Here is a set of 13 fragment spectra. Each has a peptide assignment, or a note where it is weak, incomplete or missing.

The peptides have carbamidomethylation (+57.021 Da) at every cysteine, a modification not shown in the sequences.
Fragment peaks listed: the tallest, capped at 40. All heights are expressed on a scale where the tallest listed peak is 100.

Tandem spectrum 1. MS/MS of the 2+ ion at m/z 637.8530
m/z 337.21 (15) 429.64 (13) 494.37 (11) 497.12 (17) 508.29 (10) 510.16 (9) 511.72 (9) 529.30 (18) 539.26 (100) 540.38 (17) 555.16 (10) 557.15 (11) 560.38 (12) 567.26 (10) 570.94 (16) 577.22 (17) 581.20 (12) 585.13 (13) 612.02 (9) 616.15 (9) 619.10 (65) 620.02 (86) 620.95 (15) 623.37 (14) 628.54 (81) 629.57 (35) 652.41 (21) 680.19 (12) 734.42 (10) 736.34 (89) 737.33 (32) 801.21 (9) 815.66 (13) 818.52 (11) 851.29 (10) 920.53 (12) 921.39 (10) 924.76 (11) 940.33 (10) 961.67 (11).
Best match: LVAAAILPFGSES - 90%
Monoisotopic mass: 1273.6918 Da | Bonds covered: 3 of 12 | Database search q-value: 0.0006
Peaks accounted for:
m/z 337.21 (15)[b4-H2O] 429.64 (13)[?] 494.37 (11)[?] 497.12 (17)[?] 508.29 (10)[y5-H2O] 510.16 (9)[?] 511.72 (9)[?] 529.30 (18)[?] 539.26 (100)[b6] 540.38 (17)[b6 iso1] 555.16 (10)[?] 557.15 (11)[?] 560.38 (12)[?] 567.26 (10)[?] 570.94 (16)[?] 577.22 (17)[?] 581.20 (12)[?] 585.13 (13)[?] 612.02 (9)[?] 616.15 (9)[?] 619.10 (65)[?] 620.02 (86)[?] 620.95 (15)[?] 623.37 (14)[y6] 628.54 (81)[precursor-H2O^2] 629.57 (35)[?] 652.41 (21)[b7] 680.19 (12)[?] 734.42 (10)[?] 736.34 (89)[y7] 737.33 (32)[y7 iso1] 801.21 (9)[?] 815.66 (13)[?] 818.52 (11)[?] 851.29 (10)[?] 920.53 (12)[y9] 921.39 (10)[?] 924.76 (11)[?] 940.33 (10)[?] 961.67 (11)[?].

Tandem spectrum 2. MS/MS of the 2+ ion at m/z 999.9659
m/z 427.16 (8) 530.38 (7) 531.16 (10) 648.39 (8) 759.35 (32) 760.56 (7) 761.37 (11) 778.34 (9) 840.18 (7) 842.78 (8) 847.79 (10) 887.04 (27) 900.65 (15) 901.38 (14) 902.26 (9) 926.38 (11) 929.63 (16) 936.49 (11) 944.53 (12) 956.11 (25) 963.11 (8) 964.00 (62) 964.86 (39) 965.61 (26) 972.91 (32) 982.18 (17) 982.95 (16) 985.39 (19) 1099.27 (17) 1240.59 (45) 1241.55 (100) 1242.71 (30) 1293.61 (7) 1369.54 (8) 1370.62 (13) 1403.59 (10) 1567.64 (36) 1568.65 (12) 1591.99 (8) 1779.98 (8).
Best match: DISEGEQPGADPQEISAQK - 60%
Peaks accounted for:
m/z 427.16 (8)[b4-H2O] 530.38 (7)[?] 531.16 (10)[?] 648.39 (8)[?] 759.35 (32)[b7] 760.56 (7)[?] 761.37 (11)[?] 778.34 (9)[y15^2] 840.18 (7)[?] 842.78 (8)[y16^2] 847.79 (10)[?] 887.04 (27)[?] 900.65 (15)[y8] 901.38 (14)[?] 902.26 (9)[?] 926.38 (11)[?] 929.63 (16)[?] 936.49 (11)[?] 944.53 (12)[?] 956.11 (25)[?] 963.11 (8)[?] 964.00 (62)[?] 964.86 (39)[?] 965.61 (26)[?] 972.91 (32)[?] 982.18 (17)[?] 982.95 (16)[?] 985.39 (19)[?] 1099.27 (17)[b11] 1240.59 (45)[y12] 1241.55 (100)[?] 1242.71 (30)[?] 1293.61 (7)[?] 1369.54 (8)[?] 1370.62 (13)[?] 1403.59 (10)[?] 1567.64 (36)[?] 1568.65 (12)[?] 1591.99 (8)[?] 1779.98 (8)[?].

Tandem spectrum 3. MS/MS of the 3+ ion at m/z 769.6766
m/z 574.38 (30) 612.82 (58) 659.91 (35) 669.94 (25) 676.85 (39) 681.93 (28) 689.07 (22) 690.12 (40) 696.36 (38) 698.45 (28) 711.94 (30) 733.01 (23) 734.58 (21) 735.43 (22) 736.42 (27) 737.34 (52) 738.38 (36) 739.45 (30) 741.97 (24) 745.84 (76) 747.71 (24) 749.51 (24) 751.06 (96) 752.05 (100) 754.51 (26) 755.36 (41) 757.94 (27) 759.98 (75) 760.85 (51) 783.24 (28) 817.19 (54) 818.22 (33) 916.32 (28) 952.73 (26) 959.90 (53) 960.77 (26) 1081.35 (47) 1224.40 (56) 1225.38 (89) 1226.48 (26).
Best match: KSENPEAM[+15.9949]DEDEVDEIAEIK - 90%
Monoisotopic mass: 2306.0108 Da | Bonds covered: 5 of 19 | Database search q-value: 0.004
Peaks accounted for:
m/z 574.38 (30)[b10^2] 612.82 (58)[?] 659.91 (35)[?] 669.94 (25)[?] 676.85 (39)[?] 681.93 (28)[?] 689.07 (22)[?] 690.12 (40)[?] 696.36 (38)[b12^2] 698.45 (28)[?] 711.94 (30)[?] 733.01 (23)[?] 734.58 (21)[?] 735.43 (22)[?] 736.42 (27)[?] 737.34 (52)[?] 738.38 (36)[?] 739.45 (30)[?] 741.97 (24)[?] 745.84 (76)[b13^2] 747.71 (24)[?] 749.51 (24)[?] 751.06 (96)[?] 752.05 (100)[?] 754.51 (26)[?] 755.36 (41)[?] 757.94 (27)[?] 759.98 (75)[?] 760.85 (51)[?] 783.24 (28)[?] 817.19 (54)[y7] 818.22 (33)[y7 iso1] 916.32 (28)[?] 952.73 (26)[?] 959.90 (53)[b17^2] 960.77 (26)[?] 1081.35 (47)[b19^2] 1224.40 (56)[?] 1225.38 (89)[?] 1226.48 (26)[?].

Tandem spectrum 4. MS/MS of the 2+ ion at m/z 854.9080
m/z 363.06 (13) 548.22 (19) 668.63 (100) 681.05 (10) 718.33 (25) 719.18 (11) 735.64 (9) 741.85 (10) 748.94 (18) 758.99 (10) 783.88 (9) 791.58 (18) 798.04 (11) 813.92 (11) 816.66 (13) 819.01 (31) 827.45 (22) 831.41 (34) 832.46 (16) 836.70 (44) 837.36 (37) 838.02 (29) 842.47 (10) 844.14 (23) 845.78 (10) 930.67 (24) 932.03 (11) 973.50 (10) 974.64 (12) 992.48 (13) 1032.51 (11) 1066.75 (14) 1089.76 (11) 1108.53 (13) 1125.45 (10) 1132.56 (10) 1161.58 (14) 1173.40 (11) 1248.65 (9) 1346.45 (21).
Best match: SM[+15.9949]QVDTTVLGLDEER - 90%
Monoisotopic mass: 1707.7985 Da | Bonds covered: 5 of 14 | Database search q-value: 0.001
Peaks accounted for:
m/z 363.06 (13)[b3] 548.22 (19)[y4] 668.63 (100)[?] 681.05 (10)[?] 718.33 (25)[y6] 719.18 (11)[y6 iso1] 735.64 (9)[?] 741.85 (10)[?] 748.94 (18)[?] 758.99 (10)[?] 783.88 (9)[?] 791.58 (18)[?] 798.04 (11)[?] 813.92 (11)[?] 816.66 (13)[?] 819.01 (31)[?] 827.45 (22)[?] 831.41 (34)[y7] 832.46 (16)[y7 iso1] 836.70 (44)[?] 837.36 (37)[?] 838.02 (29)[?] 842.47 (10)[?] 844.14 (23)[?] 845.78 (10)[precursor-H2O^2] 930.67 (24)[?] 932.03 (11)[?] 973.50 (10)[b9-H2O] 974.64 (12)[?] 992.48 (13)[?] 1032.51 (11)[?] 1066.75 (14)[?] 1089.76 (11)[?] 1108.53 (13)[?] 1125.45 (10)[?] 1132.56 (10)[y10] 1161.58 (14)[b11] 1173.40 (11)[?] 1248.65 (9)[a12] 1346.45 (21)[?].

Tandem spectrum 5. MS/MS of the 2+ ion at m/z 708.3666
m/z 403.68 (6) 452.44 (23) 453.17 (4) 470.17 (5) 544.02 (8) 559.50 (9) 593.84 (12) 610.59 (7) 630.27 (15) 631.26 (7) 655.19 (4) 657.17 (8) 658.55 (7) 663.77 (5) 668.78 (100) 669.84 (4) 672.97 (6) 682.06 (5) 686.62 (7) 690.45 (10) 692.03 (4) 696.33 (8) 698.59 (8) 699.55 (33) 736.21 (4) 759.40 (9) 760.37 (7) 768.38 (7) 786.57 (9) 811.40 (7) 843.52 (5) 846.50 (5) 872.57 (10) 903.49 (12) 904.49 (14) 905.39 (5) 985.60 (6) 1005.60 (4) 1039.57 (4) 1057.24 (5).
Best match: DDLSLLEGPTLDK - 90%
Monoisotopic mass: 1414.7191 Da | Bonds covered: 5 of 12 | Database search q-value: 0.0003
Peaks accounted for:
m/z 403.68 (6)[?] 452.44 (23)[?] 453.17 (4)[?] 470.17 (5)[?] 544.02 (8)[b5] 559.50 (9)[?] 593.84 (12)[?] 610.59 (7)[?] 630.27 (15)[y6] 631.26 (7)[y6 iso1] 655.19 (4)[?] 657.17 (8)[b6] 658.55 (7)[?] 663.77 (5)[?] 668.78 (100)[?] 669.84 (4)[?] 672.97 (6)[?] 682.06 (5)[?] 686.62 (7)[?] 690.45 (10)[?] 692.03 (4)[?] 696.33 (8)[?] 698.59 (8)[?] 699.55 (33)[precursor-H2O^2] 736.21 (4)[?] 759.40 (9)[y7] 760.37 (7)[?] 768.38 (7)[b7-H2O] 786.57 (9)[b7] 811.40 (7)[?] 843.52 (5)[b8] 846.50 (5)[?] 872.57 (10)[y8] 903.49 (12)[?] 904.49 (14)[?] 905.39 (5)[?] 985.60 (6)[y9] 1005.60 (4)[?] 1039.57 (4)[?] 1057.24 (5)[?].

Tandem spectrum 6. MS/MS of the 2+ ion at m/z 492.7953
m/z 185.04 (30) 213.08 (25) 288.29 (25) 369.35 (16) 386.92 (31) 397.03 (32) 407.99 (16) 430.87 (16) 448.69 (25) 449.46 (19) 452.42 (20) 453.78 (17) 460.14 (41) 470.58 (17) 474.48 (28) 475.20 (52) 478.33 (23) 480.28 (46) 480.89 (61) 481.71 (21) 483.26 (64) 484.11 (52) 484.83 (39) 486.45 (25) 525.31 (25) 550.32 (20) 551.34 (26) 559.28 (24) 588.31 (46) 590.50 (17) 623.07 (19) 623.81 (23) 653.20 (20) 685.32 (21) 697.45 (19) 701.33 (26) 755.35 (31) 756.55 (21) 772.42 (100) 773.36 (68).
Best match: VIALQGDLR - 99%
Monoisotopic mass: 983.5764 Da | Bonds covered: 5 of 8 | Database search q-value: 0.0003
Peaks accounted for:
m/z 185.04 (30)[a2] 213.08 (25)[b2] 288.29 (25)[y2] 369.35 (16)[?] 386.92 (31)[y7^2] 397.03 (32)[?] 407.99 (16)[?] 430.87 (16)[?] 448.69 (25)[?] 449.46 (19)[?] 452.42 (20)[?] 453.78 (17)[?] 460.14 (41)[y4] 470.58 (17)[?] 474.48 (28)[?] 475.20 (52)[?] 478.33 (23)[?] 480.28 (46)[?] 480.89 (61)[?] 481.71 (21)[?] 483.26 (64)[?] 484.11 (52)[?] 484.83 (39)[?] 486.45 (25)[?] 525.31 (25)[b5] 550.32 (20)[?] 551.34 (26)[?] 559.28 (24)[?] 588.31 (46)[y5] 590.50 (17)[?] 623.07 (19)[?] 623.81 (23)[?] 653.20 (20)[?] 685.32 (21)[?] 697.45 (19)[b7] 701.33 (26)[y6] 755.35 (31)[?] 756.55 (21)[?] 772.42 (100)[y7] 773.36 (68)[?].

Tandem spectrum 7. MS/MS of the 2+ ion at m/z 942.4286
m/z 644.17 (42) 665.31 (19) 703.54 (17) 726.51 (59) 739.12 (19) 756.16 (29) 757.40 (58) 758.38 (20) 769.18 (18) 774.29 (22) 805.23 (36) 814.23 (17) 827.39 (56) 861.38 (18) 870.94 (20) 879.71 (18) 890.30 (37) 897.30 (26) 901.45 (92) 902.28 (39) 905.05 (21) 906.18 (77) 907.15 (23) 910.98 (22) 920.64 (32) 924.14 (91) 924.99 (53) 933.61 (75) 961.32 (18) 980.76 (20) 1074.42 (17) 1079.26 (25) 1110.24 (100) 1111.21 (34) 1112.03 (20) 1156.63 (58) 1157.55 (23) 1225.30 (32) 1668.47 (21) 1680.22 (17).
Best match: QQFEQIGM[+15.9949]TPEEM[+15.9949]VGK - 90%
Monoisotopic mass: 1882.8441 Da | Bonds covered: 3 of 15 | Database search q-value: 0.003
Peaks accounted for:
m/z 644.17 (42)[b5-NH3] 665.31 (19)[?] 703.54 (17)[?] 726.51 (59)[?] 739.12 (19)[?] 756.16 (29)[b6-H2O] 757.40 (58)[?] 758.38 (20)[?] 769.18 (18)[?] 774.29 (22)[b6] 805.23 (36)[y7] 814.23 (17)[b7-NH3 or y14^2] 827.39 (56)[?] 861.38 (18)[?] 870.94 (20)[?] 879.71 (18)[?] 890.30 (37)[?] 897.30 (26)[?] 901.45 (92)[?] 902.28 (39)[?] 905.05 (21)[?] 906.18 (77)[y8] 907.15 (23)[y8 iso1] 910.98 (22)[?] 920.64 (32)[?] 924.14 (91)[?] 924.99 (53)[?] 933.61 (75)[precursor-H2O^2] 961.32 (18)[b8-NH3] 980.76 (20)[?] 1074.42 (17)[?] 1079.26 (25)[b9] 1110.24 (100)[y10] 1111.21 (34)[y10 iso1] 1112.03 (20)[?] 1156.63 (58)[?] 1157.55 (23)[?] 1225.30 (32)[?] 1668.47 (21)[?] 1680.22 (17)[?].

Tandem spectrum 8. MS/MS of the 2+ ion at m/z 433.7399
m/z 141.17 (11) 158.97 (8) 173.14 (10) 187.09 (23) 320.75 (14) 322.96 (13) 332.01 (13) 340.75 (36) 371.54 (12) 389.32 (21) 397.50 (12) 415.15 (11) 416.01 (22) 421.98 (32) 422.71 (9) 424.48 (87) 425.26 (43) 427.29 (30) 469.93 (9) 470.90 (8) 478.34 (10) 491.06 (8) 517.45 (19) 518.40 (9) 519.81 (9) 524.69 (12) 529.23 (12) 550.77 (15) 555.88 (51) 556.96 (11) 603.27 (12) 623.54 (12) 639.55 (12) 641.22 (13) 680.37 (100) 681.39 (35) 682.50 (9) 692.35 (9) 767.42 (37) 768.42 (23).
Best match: VSYQTLR - 98%
Monoisotopic mass: 865.4658 Da | Bonds covered: 5 of 6 | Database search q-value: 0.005
Peaks accounted for:
m/z 141.17 (11)[?] 158.97 (8)[?] 173.14 (10)[?] 187.09 (23)[b2] 320.75 (14)[?] 322.96 (13)[?] 332.01 (13)[?] 340.75 (36)[y5^2] 371.54 (12)[?] 389.32 (21)[y3] 397.50 (12)[?] 415.15 (11)[?] 416.01 (22)[?] 421.98 (32)[?] 422.71 (9)[?] 424.48 (87)[precursor-H2O^2] 425.26 (43)[?] 427.29 (30)[?] 469.93 (9)[?] 470.90 (8)[?] 478.34 (10)[b4] 491.06 (8)[?] 517.45 (19)[y4] 518.40 (9)[?] 519.81 (9)[?] 524.69 (12)[?] 529.23 (12)[?] 550.77 (15)[?] 555.88 (51)[?] 556.96 (11)[?] 603.27 (12)[?] 623.54 (12)[?] 639.55 (12)[?] 641.22 (13)[?] 680.37 (100)[y5] 681.39 (35)[y5 iso1] 682.50 (9)[?] 692.35 (9)[b6] 767.42 (37)[y6] 768.42 (23)[y6 iso1].

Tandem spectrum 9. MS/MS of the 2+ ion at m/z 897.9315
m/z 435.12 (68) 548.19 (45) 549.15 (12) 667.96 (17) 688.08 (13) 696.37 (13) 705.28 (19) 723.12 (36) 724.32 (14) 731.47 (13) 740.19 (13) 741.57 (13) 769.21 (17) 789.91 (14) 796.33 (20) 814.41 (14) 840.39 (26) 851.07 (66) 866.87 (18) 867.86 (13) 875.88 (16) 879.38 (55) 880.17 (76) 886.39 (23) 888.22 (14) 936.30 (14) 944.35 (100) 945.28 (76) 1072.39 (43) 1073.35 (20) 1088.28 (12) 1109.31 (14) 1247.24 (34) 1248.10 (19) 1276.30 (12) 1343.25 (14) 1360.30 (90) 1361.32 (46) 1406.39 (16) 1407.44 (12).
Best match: DTYDDIQPGEIIPYR - 90%
Monoisotopic mass: 1793.8472 Da | Bonds covered: 6 of 14 | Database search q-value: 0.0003
Peaks accounted for:
m/z 435.12 (68)[y3] 548.19 (45)[y4] 549.15 (12)[y4 iso1] 667.96 (17)[?] 688.08 (13)[?] 696.37 (13)[?] 705.28 (19)[?] 723.12 (36)[b6] 724.32 (14)[b6 iso1] 731.47 (13)[?] 740.19 (13)[?] 741.57 (13)[?] 769.21 (17)[?] 789.91 (14)[y13^2] 796.33 (20)[?] 814.41 (14)[?] 840.39 (26)[y14^2] 851.07 (66)[b7] 866.87 (18)[?] 867.86 (13)[?] 875.88 (16)[?] 879.38 (55)[?] 880.17 (76)[?] 886.39 (23)[?] 888.22 (14)[?] 936.30 (14)[?] 944.35 (100)[y8] 945.28 (76)[y8 iso1] 1072.39 (43)[y9] 1073.35 (20)[y9 iso1] 1088.28 (12)[?] 1109.31 (14)[?] 1247.24 (34)[b11] 1248.10 (19)[b11 iso1] 1276.30 (12)[?] 1343.25 (14)[?] 1360.30 (90)[?] 1361.32 (46)[?] 1406.39 (16)[?] 1407.44 (12)[?].

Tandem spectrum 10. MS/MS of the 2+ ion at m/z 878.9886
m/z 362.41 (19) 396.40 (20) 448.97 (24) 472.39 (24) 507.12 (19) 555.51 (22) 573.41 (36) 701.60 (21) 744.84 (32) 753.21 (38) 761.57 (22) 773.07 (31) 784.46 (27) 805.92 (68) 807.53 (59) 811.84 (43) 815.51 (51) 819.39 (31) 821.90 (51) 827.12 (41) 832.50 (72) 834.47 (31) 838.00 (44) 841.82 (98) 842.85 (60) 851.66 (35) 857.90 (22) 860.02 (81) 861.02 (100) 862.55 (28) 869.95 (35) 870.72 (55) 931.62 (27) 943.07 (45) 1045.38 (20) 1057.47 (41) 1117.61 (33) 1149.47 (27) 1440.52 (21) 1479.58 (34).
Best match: IVSQGEVLVDLLEGGTK - 90%
Monoisotopic mass: 1755.9618 Da | Bonds covered: 4 of 16 | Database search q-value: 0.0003
Peaks accounted for:
m/z 362.41 (19)[y4] 396.40 (20)[?] 448.97 (24)[?] 472.39 (24)[?] 507.12 (19)[?] 555.51 (22)[?] 573.41 (36)[?] 701.60 (21)[?] 744.84 (32)[?] 753.21 (38)[?] 761.57 (22)[?] 773.07 (31)[y15^2] 784.46 (27)[?] 805.92 (68)[?] 807.53 (59)[?] 811.84 (43)[?] 815.51 (51)[?] 819.39 (31)[?] 821.90 (51)[?] 827.12 (41)[?] 832.50 (72)[y8] 834.47 (31)[?] 838.00 (44)[?] 841.82 (98)[?] 842.85 (60)[?] 851.66 (35)[?] 857.90 (22)[?] 860.02 (81)[?] 861.02 (100)[?] 862.55 (28)[?] 869.95 (35)[precursor-H2O^2] 870.72 (55)[?] 931.62 (27)[y9] 943.07 (45)[?] 1045.38 (20)[?] 1057.47 (41)[?] 1117.61 (33)[?] 1149.47 (27)[?] 1440.52 (21)[?] 1479.58 (34)[?].

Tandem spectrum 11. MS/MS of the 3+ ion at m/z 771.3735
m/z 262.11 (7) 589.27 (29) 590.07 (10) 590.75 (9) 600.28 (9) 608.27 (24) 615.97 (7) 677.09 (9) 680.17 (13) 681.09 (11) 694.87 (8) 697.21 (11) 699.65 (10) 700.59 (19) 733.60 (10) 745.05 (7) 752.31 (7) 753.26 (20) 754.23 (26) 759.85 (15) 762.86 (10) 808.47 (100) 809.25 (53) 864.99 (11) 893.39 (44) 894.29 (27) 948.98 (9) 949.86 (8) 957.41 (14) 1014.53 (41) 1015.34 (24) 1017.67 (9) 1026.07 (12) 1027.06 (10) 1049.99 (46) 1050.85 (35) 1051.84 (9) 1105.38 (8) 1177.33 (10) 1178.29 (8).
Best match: NVANQGLPTQNGVTHFEAGDSR - 90%
Monoisotopic mass: 2311.0941 Da | Bonds covered: 9 of 21 | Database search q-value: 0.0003
Peaks accounted for:
m/z 262.11 (7)[y2] 589.27 (29)[?] 590.07 (10)[?] 590.75 (9)[?] 600.28 (9)[?] 608.27 (24)[?] 615.97 (7)[?] 677.09 (9)[?] 680.17 (13)[?] 681.09 (11)[?] 694.87 (8)[?] 697.21 (11)[b7] 699.65 (10)[?] 700.59 (19)[y20^3 or y13-H2O^2] 733.60 (10)[y21^3] 745.05 (7)[?] 752.31 (7)[?] 753.26 (20)[?] 754.23 (26)[?] 759.85 (15)[y14^2] 762.86 (10)[?] 808.47 (100)[y15^2] 809.25 (53)[?] 864.99 (11)[y16^2] 893.39 (44)[y17^2] 894.29 (27)[?] 948.98 (9)[?] 949.86 (8)[?] 957.41 (14)[y18^2] 1014.53 (41)[y19^2] 1015.34 (24)[?] 1017.67 (9)[?] 1026.07 (12)[b20^2] 1027.06 (10)[?] 1049.99 (46)[y20^2] 1050.85 (35)[?] 1051.84 (9)[?] 1105.38 (8)[?] 1177.33 (10)[?] 1178.29 (8)[?].

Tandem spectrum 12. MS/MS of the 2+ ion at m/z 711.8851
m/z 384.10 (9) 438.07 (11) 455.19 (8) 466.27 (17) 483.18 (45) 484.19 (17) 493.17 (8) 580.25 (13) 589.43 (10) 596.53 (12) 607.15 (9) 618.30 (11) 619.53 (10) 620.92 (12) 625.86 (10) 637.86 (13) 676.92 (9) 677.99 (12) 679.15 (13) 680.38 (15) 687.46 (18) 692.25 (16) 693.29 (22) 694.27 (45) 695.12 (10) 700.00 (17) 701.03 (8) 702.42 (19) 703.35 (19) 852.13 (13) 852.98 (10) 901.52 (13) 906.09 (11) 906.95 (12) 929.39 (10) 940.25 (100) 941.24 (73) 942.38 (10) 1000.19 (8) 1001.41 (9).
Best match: GVNLVPPPPEAYGL - 90%
Monoisotopic mass: 1421.7555 Da | Bonds covered: 3 of 13 | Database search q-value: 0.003
Peaks accounted for:
m/z 384.10 (9)[b4] 438.07 (11)[?] 455.19 (8)[a5] 466.27 (17)[b5-NH3] 483.18 (45)[b5] 484.19 (17)[b5 iso1] 493.17 (8)[?] 580.25 (13)[b6] 589.43 (10)[?] 596.53 (12)[?] 607.15 (9)[?] 618.30 (11)[?] 619.53 (10)[?] 620.92 (12)[?] 625.86 (10)[?] 637.86 (13)[?] 676.92 (9)[?] 677.99 (12)[?] 679.15 (13)[?] 680.38 (15)[?] 687.46 (18)[?] 692.25 (16)[?] 693.29 (22)[?] 694.27 (45)[?] 695.12 (10)[?] 700.00 (17)[?] 701.03 (8)[?] 702.42 (19)[?] 703.35 (19)[?] 852.13 (13)[?] 852.98 (10)[?] 901.52 (13)[?] 906.09 (11)[?] 906.95 (12)[?] 929.39 (10)[?] 940.25 (100)[y9] 941.24 (73)[y9 iso1] 942.38 (10)[?] 1000.19 (8)[?] 1001.41 (9)[?].

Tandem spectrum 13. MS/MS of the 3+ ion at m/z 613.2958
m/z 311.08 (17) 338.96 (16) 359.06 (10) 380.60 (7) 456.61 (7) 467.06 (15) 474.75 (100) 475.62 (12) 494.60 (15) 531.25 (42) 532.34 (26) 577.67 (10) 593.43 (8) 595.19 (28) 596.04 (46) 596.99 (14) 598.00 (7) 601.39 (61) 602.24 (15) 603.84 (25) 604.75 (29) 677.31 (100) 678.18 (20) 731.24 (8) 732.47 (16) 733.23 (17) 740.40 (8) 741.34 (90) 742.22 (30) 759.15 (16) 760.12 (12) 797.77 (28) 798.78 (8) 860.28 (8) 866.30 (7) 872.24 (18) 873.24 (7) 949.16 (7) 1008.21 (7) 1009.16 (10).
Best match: ENIQEYISTHYTPSR - 99%
Monoisotopic mass: 1836.8642 Da | Bonds covered: 7 of 14 | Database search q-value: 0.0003
Peaks accounted for:
m/z 311.08 (17)[?] 338.96 (16)[?] 359.06 (10)[y3] 380.60 (7)[y6^2] 456.61 (7)[?] 467.06 (15)[?] 474.75 (100)[y8^2] 475.62 (12)[?] 494.60 (15)[?] 531.25 (42)[y9^2] 532.34 (26)[?] 577.67 (10)[?] 593.43 (8)[?] 595.19 (28)[?] 596.04 (46)[?] 596.99 (14)[?] 598.00 (7)[?] 601.39 (61)[?] 602.24 (15)[?] 603.84 (25)[y10-H2O^2] 604.75 (29)[?] 677.31 (100)[y11^2] 678.18 (20)[?] 731.24 (8)[?] 732.47 (16)[?] 733.23 (17)[?] 740.40 (8)[b12^2] 741.34 (90)[y12^2] 742.22 (30)[?] 759.15 (16)[?] 760.12 (12)[?] 797.77 (28)[y13^2] 798.78 (8)[?] 860.28 (8)[?] 866.30 (7)[?] 872.24 (18)[?] 873.24 (7)[?] 949.16 (7)[?] 1008.21 (7)[?] 1009.16 (10)[?].

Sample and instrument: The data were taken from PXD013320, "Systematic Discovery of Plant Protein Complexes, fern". Species: Ceratopteris richardii. The protease used was trypsin. Source instrument: Orbitrap Fusion. MS2 resolution: low (0.5 m/z tolerance).